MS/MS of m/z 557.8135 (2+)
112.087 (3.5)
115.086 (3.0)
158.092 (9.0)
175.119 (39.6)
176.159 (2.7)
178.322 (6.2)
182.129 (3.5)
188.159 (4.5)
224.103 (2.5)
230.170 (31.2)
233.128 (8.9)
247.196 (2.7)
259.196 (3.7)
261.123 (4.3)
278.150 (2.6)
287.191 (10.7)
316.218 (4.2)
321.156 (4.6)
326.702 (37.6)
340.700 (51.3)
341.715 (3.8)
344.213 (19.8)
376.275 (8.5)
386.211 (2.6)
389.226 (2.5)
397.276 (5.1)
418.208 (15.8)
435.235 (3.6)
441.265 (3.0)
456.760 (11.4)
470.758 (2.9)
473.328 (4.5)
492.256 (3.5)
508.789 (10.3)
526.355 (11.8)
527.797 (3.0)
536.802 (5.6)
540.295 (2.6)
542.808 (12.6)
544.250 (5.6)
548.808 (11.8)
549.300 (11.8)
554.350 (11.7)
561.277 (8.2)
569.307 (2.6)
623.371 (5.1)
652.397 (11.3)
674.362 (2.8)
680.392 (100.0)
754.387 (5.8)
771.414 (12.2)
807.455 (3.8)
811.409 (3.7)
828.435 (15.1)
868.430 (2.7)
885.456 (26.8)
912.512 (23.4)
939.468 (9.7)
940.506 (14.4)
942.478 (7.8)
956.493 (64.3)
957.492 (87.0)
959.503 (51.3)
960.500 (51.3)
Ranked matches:
- (tmt)-GGPLS(-h2o)GPYR [probable]
Mods: a TMT 6/10/11-plex tag on the N-terminus and dehydration on S5
Formula: C48[13C]4H80N13[15N]O13
Calculated monoisotopic mass: 1113.6134 Da
Matched intensity: 45%
Bonds covered: 7 of 8
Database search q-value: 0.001
From protein: Carbonic anhydrase 3 (Ca3, P16015)
Location: 81-89
What each peak is: 112.087 Imm-R-NH3; 158.092 y1-NH3; 175.119 y1; 224.103 internal S(-h2o)GP; 230.170 whole tag; 259.196 a1; 287.191 b1; 316.218 a2; 321.156 y2-NH3; 344.213 b2; 386.211 y7++; 418.208 y3-NH3; 435.235 y3; 441.265 b3; 492.256 y4; 526.355 a4; 544.250 y5-NH3; 548.808 p-H2O++; 549.300 p-NH3++; 554.350 b4; 561.277 y5; 623.371 b5; 652.397 a6; 674.362 y6; 680.392 b6; 754.387 y7-NH3; 771.414 y7; 811.409 y8-NH3; 828.435 y8; 912.512 a8; 940.506 b8

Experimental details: The material is from Mus musculus. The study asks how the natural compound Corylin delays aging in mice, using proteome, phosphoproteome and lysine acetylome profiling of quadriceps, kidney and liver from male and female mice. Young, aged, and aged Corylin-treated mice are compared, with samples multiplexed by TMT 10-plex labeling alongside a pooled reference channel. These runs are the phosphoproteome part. Sample conditions: strain: C57BL/6J; material: quadriceps muscle; extract: TiO2 phosphopeptide enrichment (acetyl-lysine flow-through); sex: female; mixed groups: young, aged, aged + Corylin, pooled reference. The proteins were cleaved with trypsin. Analysis was carried out on Orbitrap Fusion Lumos.